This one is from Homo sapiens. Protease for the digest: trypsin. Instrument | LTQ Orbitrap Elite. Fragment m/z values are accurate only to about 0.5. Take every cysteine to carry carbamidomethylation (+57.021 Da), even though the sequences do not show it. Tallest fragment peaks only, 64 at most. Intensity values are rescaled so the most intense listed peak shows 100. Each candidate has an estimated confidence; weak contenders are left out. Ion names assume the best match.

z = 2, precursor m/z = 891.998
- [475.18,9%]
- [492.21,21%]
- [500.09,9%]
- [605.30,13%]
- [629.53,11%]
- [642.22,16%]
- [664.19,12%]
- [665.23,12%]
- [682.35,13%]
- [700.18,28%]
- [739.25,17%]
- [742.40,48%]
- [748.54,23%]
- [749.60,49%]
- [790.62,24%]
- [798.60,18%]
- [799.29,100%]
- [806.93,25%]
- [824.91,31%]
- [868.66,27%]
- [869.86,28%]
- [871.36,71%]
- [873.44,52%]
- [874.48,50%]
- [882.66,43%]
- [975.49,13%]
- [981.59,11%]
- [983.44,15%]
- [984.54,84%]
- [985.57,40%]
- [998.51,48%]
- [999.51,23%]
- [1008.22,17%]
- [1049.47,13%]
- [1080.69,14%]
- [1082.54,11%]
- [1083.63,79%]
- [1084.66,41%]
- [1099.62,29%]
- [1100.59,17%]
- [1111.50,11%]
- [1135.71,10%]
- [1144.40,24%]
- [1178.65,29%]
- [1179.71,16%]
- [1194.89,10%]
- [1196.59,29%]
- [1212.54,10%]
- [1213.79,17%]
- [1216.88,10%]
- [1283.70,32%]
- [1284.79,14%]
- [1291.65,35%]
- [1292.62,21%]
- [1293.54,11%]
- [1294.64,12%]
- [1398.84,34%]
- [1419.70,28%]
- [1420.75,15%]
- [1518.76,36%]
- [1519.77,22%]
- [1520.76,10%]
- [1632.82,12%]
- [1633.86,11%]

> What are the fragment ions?
492.21 -> y4, 605.30 -> y5 +I, 742.40 -> y6 +H, 871.36 -> y7 +E, 984.54 -> y8 +I, 1083.63 -> y9 +V, 1196.59 -> y10 +L, 1283.70 -> y11 +S, 1398.84 -> y12 +D, 749.60 -> y13++ +V, 806.93 -> y14++ +D, 500.09 -> b5, 799.29 -> b8 +SLV, 1291.65 -> b12, 1419.70 -> b13 +Q, 1518.76 -> b14 +V, 1632.82 -> b15 +N, 475.18 -> y4-NH3, 682.35 -> b7-H2O, 700.18 -> b7 or y12++, 1178.65 -> b11 or y10-H2O, 882.66 -> precursor-H2O++, 985.57 -> y8 M+1, 1084.66 -> y9 M+1, 1284.79 -> y11 M+1, 1292.62 -> b12 M+1, 1420.75 -> b13 M+1, 1519.77 -> b14 M+1, 1633.86 -> b15 M+1

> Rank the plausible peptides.
1. GLDVDSLVIEHIQVNK(+4) - 99%

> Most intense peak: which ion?
m/z 799.29 is b8: the first 8 residues (GLDVDSLV), charge 1+.

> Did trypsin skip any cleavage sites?
The peptide contains none.

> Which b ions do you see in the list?
b5, b8, b12, b13, b14 and b15.

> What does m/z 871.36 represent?
The peak at m/z 871.36 is y7: the last 7 residues (EHIQVNK), charge 1+.